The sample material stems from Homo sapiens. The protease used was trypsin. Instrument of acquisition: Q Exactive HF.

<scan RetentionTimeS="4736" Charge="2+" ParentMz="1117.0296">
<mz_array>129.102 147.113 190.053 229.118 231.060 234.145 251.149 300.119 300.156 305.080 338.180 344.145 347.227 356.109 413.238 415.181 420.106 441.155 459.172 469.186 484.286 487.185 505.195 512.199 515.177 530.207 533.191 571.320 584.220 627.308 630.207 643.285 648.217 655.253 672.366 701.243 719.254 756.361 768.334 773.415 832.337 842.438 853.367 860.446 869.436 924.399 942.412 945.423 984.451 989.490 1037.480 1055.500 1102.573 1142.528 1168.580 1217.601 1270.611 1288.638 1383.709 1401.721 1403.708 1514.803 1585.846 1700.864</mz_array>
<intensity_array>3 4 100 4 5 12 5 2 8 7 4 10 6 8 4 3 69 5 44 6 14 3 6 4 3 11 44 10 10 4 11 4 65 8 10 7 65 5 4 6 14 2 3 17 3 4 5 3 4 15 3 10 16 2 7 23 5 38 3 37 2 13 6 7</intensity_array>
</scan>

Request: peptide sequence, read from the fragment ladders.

The precursor m/z of 1117.0296 at charge 2+ translates to a neutral mass of 2232.045 Da.

y ladder from the C-terminus, baseline water + proton = 19.018:
y1 147.113: +128.095 = K
y2 234.145: +87.032 = S
y3 347.227: +113.082 = L/I
y4 484.286: +137.059 = H
y5 571.320: +87.034 = S
y6 672.366: +101.046 = T
y7 773.415: +101.049 = T
y8 860.446: +87.031 = S
y9 989.490: +129.044 = E
y10 1102.573: +113.083 = L/I
y11 1217.601: +115.028 = D
y12 1288.638: +71.037 = A
y13 1401.721: +113.083 = L/I
y14 1514.803: +113.082 = L/I
y15 1585.846: +71.043 = A
y16 1700.864: +115.018 = D
Difference between MH+ and the last y ion: 532.19 = a gap that this step does not resolve

Beginning at a proton (1.007), read the b ions from the N-terminus:
b1 190.053: +189.046 = M(+15.99) with the terminal +42.01
b2 305.080: +115.027 = D
b3 420.106: +115.026 = D
b4 533.191: +113.085 = L/I
b5 648.217: +115.026 = D
b6 719.254: +71.037 = A
b7 832.337: +113.083 = L/I
b8 945.423: +113.086 = L/I

(ac)-M(ox)DDLDALLADLESTTSHISK is the matched peptide, and its calculated mass is 2232.047 Da. The ladders do not distinguish L from I.

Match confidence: high
Matched peaks:
* 129.102 = y_1-H2O+
* 147.113 = y_1+
* 190.053 = b_1+
* 229.118 = internal DL
* 231.060 = internal DD
* 234.145 = y_2+
* 251.149 = internal HI
* 300.156 = internal LDA
* 305.080 = b_2+
* 338.180 = internal SHI
* 344.145 = internal DDL
* 347.227 = y_3+
* 356.109 = b_3-CH4SO+
* 413.238 = internal LDAL
* 415.181 = internal DLDA
* 420.106 = b_3+
* 459.172 = internal DDLD
* 484.286 = y_4+
* 505.195 = a_4+
* 515.177 = b_4-H2O+
* 533.191 = b_4+
* 571.320 = y_5+
* 584.220 = b_5-CH4SO+
* 630.207 = b_5-H2O+
* 648.217 = b_5+
* 655.253 = b_6-CH4SO+
* 672.366 = y_6+
* 701.243 = b_6-H2O+
* 719.254 = b_6+
* 773.415 = y_7+
* 832.337 = b_7+
* 842.438 = y_8-H2O+
* 860.446 = y_8+
* 945.423 = b_8+
* 989.490 = y_9+
* 1102.573 = y_10+
* 1217.601 = y_11+
* 1288.638 = y_12+
* 1383.709 = y_13-H2O+
* 1401.721 = y_13+
* 1514.803 = y_14+
* 1585.846 = y_15+
* 1700.864 = y_16+